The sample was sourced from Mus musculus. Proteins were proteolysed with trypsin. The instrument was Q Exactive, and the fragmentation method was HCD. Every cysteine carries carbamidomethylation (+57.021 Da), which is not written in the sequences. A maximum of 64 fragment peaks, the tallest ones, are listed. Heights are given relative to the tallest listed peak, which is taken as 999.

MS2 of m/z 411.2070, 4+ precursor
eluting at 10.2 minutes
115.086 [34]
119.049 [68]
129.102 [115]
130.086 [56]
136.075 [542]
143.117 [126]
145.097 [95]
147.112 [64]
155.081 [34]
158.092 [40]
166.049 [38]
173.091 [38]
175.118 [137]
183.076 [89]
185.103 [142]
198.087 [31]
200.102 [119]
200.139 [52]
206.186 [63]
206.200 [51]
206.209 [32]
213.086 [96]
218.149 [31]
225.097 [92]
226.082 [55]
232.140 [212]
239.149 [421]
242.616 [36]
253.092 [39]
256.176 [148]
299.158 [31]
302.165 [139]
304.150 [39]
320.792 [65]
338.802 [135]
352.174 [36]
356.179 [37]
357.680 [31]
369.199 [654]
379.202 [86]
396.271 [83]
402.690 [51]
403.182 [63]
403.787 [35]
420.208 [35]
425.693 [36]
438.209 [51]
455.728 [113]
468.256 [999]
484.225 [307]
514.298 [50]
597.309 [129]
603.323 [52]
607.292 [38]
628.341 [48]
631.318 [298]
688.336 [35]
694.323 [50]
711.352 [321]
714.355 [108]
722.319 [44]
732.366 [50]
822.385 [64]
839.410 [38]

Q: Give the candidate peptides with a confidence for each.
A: VRPDYTAQNLDHGR
Conf.: 99%

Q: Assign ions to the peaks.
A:
b(4)	468.256
y(3)	369.199
Y immonium	136.075
b(2)-NH3	239.149
y(6)	711.352
y(4)	484.225
b(5)	631.318
y(2)	232.140
b(2)	256.176
y(3)++	185.103
y(1)	175.118
y(5)	597.309
AQ internal	200.102
y(8)++	455.728
b(6)-H2O	714.355
PD internal	213.086
TA-CO internal	145.097
DH-CO internal	225.097
y(7)-NH3	822.385
a(5)	603.323
y(6)-NH3	694.323
b(6)	732.366
y(1)-NH3	158.092
y(8)+++	304.150
DH internal	253.092
y(7)	839.410
TA internal	173.091
y(6)++	356.179
y(4)++	242.616
y(3)-NH3	352.174
y(7)++	420.208
TA-H2O internal	155.081
b(6)-H2O++	357.680
y(5)++	299.158

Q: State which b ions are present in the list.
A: b2, b4, b5 and b6.

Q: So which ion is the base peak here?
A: The identity of the m/z 468.256 peak is b(4): the first 4 residues (VRPD), charge 1+.

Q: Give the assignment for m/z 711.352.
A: m/z 711.352 is y(6): the last 6 residues (NLDHGR), charge 1+.

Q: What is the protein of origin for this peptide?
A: Small ribosomal subunit protein mS34 (Mrps34, Q9JIK9), residues 100 to 113.